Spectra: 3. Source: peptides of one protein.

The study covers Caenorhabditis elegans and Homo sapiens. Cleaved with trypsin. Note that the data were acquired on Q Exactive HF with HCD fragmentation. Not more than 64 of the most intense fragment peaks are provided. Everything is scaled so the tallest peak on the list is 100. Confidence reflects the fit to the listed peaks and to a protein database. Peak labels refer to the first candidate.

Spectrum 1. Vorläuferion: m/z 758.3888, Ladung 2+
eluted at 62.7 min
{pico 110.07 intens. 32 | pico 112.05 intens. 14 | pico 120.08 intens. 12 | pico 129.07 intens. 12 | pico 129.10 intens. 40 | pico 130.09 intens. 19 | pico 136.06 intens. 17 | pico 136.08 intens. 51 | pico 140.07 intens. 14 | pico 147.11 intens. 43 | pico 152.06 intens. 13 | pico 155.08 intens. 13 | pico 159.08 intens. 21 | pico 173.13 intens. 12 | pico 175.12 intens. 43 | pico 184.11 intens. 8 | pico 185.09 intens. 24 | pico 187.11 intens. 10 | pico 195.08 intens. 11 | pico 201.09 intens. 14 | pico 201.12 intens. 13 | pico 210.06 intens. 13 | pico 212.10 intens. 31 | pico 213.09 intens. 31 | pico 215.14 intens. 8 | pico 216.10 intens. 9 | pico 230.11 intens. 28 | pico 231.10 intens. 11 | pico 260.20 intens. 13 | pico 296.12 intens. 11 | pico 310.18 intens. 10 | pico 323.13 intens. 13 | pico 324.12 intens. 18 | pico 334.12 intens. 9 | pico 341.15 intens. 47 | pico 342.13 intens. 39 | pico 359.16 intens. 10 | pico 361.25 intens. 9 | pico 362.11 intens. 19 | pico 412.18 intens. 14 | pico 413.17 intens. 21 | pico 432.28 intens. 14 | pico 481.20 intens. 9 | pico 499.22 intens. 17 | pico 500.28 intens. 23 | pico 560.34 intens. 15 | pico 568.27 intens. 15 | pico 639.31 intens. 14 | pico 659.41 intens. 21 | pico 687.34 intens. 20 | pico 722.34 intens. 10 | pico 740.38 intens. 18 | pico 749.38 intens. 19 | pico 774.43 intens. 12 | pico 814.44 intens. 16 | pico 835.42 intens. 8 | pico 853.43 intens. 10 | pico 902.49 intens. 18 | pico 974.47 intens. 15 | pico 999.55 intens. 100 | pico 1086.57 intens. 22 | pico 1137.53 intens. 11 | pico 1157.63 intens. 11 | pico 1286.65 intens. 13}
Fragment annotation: internal GA at 129.07; y1-H2O at 129.10; y1-NH3 at 130.09; y1 at 147.11; internal PG at 155.08; internal AS at 159.08; internal SP at 185.09; internal EA at 201.09; b2-H2O at 212.10; b2-NH3 at 213.09; internal TI at 215.14; b2 at 230.11; internal TE at 231.10; y2 at 260.20; b3-H2O at 341.15; b3-NH3 at 342.13; b3 at 359.16; y3 at 361.25; b4-H2O at 412.18; b4-NH3 at 413.17; y4 at 432.28; b5-H2O at 499.22; y10 2+ at 500.28; y5 at 560.34; internal PGADVQ at 568.27; y6 at 659.41; precursor-H2O 2+ at 749.38; y7 at 774.43; y9 at 902.49; y10 at 999.55; y11 at 1086.57; b12-H2O at 1137.53; y12 at 1157.63; y13 at 1286.65
Best candidate: QTEASPGADVQATIK
Reliability: 0.99
Other candidates: none found

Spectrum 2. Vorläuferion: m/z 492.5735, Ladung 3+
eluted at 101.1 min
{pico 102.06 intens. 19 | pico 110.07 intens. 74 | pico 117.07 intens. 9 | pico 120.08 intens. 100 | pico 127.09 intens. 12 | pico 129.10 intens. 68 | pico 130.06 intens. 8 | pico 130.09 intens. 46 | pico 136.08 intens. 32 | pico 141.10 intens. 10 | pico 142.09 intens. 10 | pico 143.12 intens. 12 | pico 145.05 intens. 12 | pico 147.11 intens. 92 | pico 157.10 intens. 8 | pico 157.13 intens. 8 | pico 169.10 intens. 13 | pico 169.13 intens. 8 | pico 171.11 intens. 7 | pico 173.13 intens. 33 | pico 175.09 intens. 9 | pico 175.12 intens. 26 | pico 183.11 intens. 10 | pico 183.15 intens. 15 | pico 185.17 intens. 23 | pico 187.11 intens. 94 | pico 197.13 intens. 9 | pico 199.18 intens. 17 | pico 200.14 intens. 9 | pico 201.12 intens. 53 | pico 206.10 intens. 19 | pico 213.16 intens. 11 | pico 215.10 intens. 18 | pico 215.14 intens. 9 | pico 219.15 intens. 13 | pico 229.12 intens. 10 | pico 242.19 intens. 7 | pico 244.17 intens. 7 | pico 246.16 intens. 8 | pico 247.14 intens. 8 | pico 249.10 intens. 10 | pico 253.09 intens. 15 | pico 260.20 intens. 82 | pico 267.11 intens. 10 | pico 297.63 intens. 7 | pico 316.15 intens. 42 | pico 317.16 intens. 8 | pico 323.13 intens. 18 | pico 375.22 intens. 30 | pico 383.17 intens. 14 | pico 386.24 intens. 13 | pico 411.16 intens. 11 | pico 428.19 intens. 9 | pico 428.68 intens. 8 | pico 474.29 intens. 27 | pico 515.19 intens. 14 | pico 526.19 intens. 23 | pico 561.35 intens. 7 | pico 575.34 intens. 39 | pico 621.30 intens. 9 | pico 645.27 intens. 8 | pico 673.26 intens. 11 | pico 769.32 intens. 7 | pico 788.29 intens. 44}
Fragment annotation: imm. E at 102.06; imm. H at 110.07; a2 at 117.07; imm. F at 120.08; y1-H2O at 129.10; y1-NH3 at 130.09; y1 at 147.11; internal TV-CO at 173.13; internal TV-H2O at 183.11; internal VD-CO at 187.11; internal LT-H2O at 197.13; internal TV at 201.12; internal VD at 215.10; internal LT at 215.14; internal DL at 229.12; y2-H2O at 242.19; internal EH-H2O at 249.10; internal HD at 253.09; y2 at 260.20; internal EH at 267.11; internal TVD at 316.15; y3 at 375.22; a4 at 383.17; b4 at 411.16; y4 at 474.29; internal HDFD at 515.19; b5 at 526.19; y5 at 575.34; a6 at 645.27; b6 at 673.26; b7 at 788.29
Best candidate: GSEHDFDLTVDIK
Reliability: 0.99
Other candidates: none found

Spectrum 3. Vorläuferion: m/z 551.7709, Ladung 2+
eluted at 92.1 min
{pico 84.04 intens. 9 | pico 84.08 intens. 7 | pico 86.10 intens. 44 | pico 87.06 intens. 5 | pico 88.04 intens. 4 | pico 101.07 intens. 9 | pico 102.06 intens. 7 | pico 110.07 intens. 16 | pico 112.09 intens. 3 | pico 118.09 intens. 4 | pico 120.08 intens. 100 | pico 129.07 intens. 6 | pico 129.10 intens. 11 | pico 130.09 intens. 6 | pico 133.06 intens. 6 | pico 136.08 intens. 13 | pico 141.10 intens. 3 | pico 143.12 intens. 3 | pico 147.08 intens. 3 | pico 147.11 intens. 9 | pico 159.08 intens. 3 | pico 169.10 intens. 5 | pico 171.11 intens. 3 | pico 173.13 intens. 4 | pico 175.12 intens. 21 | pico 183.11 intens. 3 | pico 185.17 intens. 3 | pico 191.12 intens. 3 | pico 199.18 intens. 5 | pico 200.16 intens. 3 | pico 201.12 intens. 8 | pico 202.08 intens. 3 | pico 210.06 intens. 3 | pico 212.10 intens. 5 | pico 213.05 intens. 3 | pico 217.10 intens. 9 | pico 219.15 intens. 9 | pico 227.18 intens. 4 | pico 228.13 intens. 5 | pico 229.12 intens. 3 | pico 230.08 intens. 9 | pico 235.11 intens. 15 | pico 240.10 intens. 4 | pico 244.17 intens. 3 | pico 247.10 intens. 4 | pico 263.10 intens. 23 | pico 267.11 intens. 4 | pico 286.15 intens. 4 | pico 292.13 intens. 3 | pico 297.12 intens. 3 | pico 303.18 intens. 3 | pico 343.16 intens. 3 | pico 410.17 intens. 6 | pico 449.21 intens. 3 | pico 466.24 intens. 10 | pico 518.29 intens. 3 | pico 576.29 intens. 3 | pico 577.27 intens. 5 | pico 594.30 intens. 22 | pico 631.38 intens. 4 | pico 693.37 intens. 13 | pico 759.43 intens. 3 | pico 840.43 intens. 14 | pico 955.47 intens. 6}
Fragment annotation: imm. Q-NH3 at 84.04; imm. D at 88.04; imm. Q at 101.07; imm. R-NH3 at 112.09; imm. F at 120.08; imm. Y at 136.08; y1 at 175.12; internal VQ at 228.13; a2 at 235.11; b2 at 263.10; y2-NH3 at 286.15; internal QY at 292.13; y2 at 303.18; b3 at 410.17; y3-NH3 at 449.21; y3 at 466.24; y4-H2O at 576.29; y4-NH3 at 577.27; y4 at 594.30; y5 at 693.37; y6 at 840.43; y7 at 955.47
Best candidate: FDFVQYQR
Reliability: 0.99
Other candidates: none found

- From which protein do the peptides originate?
  Vacuolar protein sorting-associated protein 13 (vps-13a, Q94010, Caenorhabditis elegans).